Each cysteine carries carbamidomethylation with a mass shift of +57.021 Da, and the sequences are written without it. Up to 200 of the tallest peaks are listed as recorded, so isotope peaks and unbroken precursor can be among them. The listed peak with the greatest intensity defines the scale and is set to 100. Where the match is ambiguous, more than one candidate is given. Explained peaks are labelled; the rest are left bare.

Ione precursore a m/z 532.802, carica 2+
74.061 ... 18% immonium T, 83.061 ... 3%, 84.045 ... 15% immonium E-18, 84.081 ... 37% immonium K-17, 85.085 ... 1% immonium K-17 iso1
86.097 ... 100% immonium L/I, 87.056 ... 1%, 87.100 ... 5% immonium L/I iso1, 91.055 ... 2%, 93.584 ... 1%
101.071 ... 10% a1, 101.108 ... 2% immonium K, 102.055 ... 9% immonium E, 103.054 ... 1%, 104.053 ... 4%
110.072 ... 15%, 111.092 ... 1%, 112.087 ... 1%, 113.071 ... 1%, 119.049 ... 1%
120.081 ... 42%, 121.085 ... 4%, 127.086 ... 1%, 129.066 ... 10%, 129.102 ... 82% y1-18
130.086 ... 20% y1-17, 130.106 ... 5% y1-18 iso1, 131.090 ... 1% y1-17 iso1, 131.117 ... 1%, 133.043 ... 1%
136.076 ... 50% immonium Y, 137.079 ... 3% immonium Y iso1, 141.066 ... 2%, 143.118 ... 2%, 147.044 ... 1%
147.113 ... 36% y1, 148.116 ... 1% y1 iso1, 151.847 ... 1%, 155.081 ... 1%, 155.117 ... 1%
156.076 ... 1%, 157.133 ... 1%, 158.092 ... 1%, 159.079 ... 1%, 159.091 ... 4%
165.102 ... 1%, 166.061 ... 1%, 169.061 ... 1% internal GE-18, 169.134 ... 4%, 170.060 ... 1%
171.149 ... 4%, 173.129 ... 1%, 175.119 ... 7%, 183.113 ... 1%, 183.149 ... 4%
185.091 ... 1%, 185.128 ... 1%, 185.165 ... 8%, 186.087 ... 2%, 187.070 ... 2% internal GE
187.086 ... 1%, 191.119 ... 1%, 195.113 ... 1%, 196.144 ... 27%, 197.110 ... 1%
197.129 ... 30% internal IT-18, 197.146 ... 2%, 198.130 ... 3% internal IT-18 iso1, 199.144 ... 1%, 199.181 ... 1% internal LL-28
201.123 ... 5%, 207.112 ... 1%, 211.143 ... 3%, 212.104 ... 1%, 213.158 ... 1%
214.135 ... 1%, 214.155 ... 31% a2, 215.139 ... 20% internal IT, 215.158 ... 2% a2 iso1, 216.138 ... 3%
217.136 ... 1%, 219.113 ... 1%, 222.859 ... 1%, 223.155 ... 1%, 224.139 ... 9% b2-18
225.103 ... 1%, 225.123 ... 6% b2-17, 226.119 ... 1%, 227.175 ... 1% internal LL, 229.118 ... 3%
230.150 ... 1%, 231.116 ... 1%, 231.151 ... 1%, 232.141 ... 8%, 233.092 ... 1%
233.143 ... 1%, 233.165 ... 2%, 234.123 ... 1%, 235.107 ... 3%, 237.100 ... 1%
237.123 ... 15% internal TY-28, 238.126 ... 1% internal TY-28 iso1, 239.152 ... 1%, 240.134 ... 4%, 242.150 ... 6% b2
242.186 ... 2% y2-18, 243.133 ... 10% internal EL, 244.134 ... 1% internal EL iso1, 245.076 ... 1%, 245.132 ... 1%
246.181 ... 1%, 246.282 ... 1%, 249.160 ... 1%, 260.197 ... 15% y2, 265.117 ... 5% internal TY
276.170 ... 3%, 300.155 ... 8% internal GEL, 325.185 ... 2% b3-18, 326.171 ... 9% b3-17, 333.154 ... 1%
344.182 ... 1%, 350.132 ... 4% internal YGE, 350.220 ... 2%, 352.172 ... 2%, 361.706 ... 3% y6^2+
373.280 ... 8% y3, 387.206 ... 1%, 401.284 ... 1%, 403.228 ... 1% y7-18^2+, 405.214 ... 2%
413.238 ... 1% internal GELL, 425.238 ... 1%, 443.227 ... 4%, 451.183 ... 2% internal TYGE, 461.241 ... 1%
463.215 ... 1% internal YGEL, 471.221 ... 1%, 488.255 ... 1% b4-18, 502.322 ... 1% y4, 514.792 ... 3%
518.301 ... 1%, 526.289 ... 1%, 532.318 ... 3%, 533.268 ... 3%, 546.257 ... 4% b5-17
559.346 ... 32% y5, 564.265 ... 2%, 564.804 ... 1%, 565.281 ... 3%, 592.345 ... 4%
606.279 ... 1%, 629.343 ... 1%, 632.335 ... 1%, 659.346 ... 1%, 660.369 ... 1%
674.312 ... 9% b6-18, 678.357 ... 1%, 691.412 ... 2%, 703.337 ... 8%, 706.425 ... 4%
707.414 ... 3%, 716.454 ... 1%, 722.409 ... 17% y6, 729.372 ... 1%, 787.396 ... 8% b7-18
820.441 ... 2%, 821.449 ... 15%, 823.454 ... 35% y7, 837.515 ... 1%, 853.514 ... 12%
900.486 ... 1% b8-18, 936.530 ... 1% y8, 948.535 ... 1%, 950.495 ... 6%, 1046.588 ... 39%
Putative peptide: QITYGELLK
Confidence: 99%
PTMs: none; Molecular formula: C49H81N11O15; Calculated monoisotopic mass: 1063.5914 Da; Bonds covered: 8 of 8; Protein match: acetate--CoA ligase (NEMVEDRAFT_v1g184779, A7S2B4); Residues: 122-130; Taxon: Nematostella vectensis; Neutral mass: 1063.589 Da

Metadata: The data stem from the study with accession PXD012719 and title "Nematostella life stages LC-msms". Sample origin: Nematostella vectensis. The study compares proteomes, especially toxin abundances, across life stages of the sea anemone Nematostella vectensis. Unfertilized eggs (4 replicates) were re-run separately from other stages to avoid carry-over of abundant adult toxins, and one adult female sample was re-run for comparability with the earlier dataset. The digestion used trypsin. Recorded on Q Exactive. Fragments with a clear isotope pattern were recalculated as singly charged ions.